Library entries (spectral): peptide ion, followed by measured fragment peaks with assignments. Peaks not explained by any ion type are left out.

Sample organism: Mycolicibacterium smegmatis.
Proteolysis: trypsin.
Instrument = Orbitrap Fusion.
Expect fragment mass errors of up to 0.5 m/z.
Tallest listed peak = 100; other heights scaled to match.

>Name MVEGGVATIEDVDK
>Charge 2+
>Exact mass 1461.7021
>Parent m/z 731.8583
                No.                  mz  Relative intensity          Annotation
===============================================================================
                  1               129.2                  11               y1-18
                  2               147.1                   5                  y1
                  3               203.2                 100                  a2
                  4               213.0                   3               b2-18
                  5               231.0                  35                  b2
                  6               262.1                   9                  y2
                  7               361.1                  10                  y3
                  8               459.2                  12               y4-17
                  9               476.4                  10                  y4
                 10               605.2                  15                  y5
                 11               718.5                   7                  y6
                 12               819.5                  13                  y7
                 13               820.6                   8             y7 iso1
                 14               890.3                  25                  y8
                 15               891.5                  14             y8 iso1
                 16               989.5                   6                  y9
                 17              1102.6                   4                 b11
                 18              1103.6                  21                 y11
                 19              1104.7                   5            y11 iso1
                 20              1215.5                   5              y12-17
                 21              1232.7                  19                 y12
                 22              1233.7                  12            y12 iso1
END
Chance of being right: 0.99

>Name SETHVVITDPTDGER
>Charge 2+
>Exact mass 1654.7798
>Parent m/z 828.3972
                No.                  mz  Relative intensity          Annotation
===============================================================================
                  1               158.1                   4               y1-17
                  2               175.2                  26                  y1
                  3               217.0                   5                  b2
                  4               361.3                  26                  y3
                  5               427.3                  20                  a4
                  6               437.1                  12               b4-18
                  7               455.2                  68                  b4
                  8               456.1                   9             b4 iso1
                  9               526.2                  21                  a5
                 10               537.2                  12               b5-17
                 11               554.3                  42                  b5
                 12               653.4                  27                  b6
                 13               654.3                   8             b6 iso1
                 14               657.3                   9               y6-17
                 15               670.0                   8               y12^2
                 16               674.4                 100                  y6
                 17               675.2                  13             y6 iso1
                 18               819.4                  19              p-18^2
                 19               890.4                  25                  y8
                 20              1003.6                  28                  y9
                 21              1004.5                   8             y9 iso1
                 22              1079.5                   6                 b10
                 23              1102.6                  66                 y10
                 24              1103.6                  17            y10 iso1
                 25              1201.6                  26                 y11
                 26              1202.6                   6            y11 iso1
END
Chance of being right: 0.99

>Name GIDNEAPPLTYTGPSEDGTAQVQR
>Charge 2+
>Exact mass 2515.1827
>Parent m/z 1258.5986
                No.                  mz  Relative intensity          Annotation
===============================================================================
                  1               175.1                   9                  y1
                  2               303.1                   4                  y2
                  3               530.3                   4                  y4
                  4               582.3                   2               b6-18
                  5               600.3                   2                  b6
                  6               702.4                   3                  y6
                  7               759.4                  12                  y7
                  8               890.4                   3               b9-17
                  9               950.1                   8            y18-18^2
                 10               959.2                 100               y18^2
                 11              1170.6                  11              y11-17
                 12              1171.5                  11                 b11
                 13              1172.5                   3            b11 iso1
                 14              1187.5                   7                 y11
                 15              1188.7                   3            y11 iso1
                 16              1345.7                   6                 y13
END
Chance of being right: 0.99

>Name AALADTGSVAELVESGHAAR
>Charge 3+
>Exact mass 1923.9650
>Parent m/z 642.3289
                No.                  mz  Relative intensity          Annotation
===============================================================================
                  1               143.1                  34                  b2
                  2               157.1                  48               y1-18
                  3               159.1                  19                y3^2
                  4               175.2                  33                  y1
                  5               246.2                  21                  y2
                  6               256.1                  77                  b3
                  7               317.2                  23                  y3
                  8               442.3                  19                  b5
                  9               454.2                  15                  y4
                 10               511.3                  22                  y5
                 11               535.0                  16               y10^2
                 12               570.5                  21               y11^2
                 13               595.3                  31               y18^3
                 14               598.4                  73                  y6
                 15               599.3                  18             y6 iso1
                 16               727.4                 100                  y7
                 17               728.4                  29             y7 iso1
                 18               800.2                  12               y16^2
                 19               826.4                  89                  y8
                 20               827.4                  41             y8 iso1
                 21               939.6                  62                  y9
                 22               940.6                  34             y9 iso1
                 23              1068.6                  54                 y10
                 24              1069.6                  25            y10 iso1
                 25              1139.6                  71                 y11
                 26              1140.7                  59            y11 iso1
                 27              1238.7                  13                 y12
END
Chance of being right: 0.99

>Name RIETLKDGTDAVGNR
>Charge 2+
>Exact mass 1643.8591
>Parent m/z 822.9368
                No.                  mz  Relative intensity          Annotation
===============================================================================
                  1               129.1                   7                  a1
                  2               157.1                  13               y1-18
                  3               175.1                  20                  y1
                  4               270.2                   3                  b2
                  5               272.2                   4               y2-17
                  6               289.2                   4                  y2
                  7               399.2                  11                  b3
                  8               428.3                   4               y4-17
                  9               516.3                  71                  y5
                 10               517.2                  18             y5 iso1
                 11               565.4                  14               b10^2
                 12               613.4                   5                  b5
                 13               741.5                   7                  b6
                 14               789.4                  65                  y8
                 15               790.5                  27             y8 iso1
                 16               814.3                 100              p-18^2
                 17               856.5                  54                  b7
                 18               857.5                  14             b7 iso1
                 19               887.5                   4               y9-17
                 20               904.5                  12                  y9
                 21              1032.5                   7                 y10
                 22              1033.5                   4            y10 iso1
                 23              1129.7                  41                 b10
                 24              1130.6                  13            b10 iso1
                 25              1246.6                   8                 y12
                 26              1247.8                   3            y12 iso1
                 27              1375.7                   5                 y13
END
Chance of being right: 0.99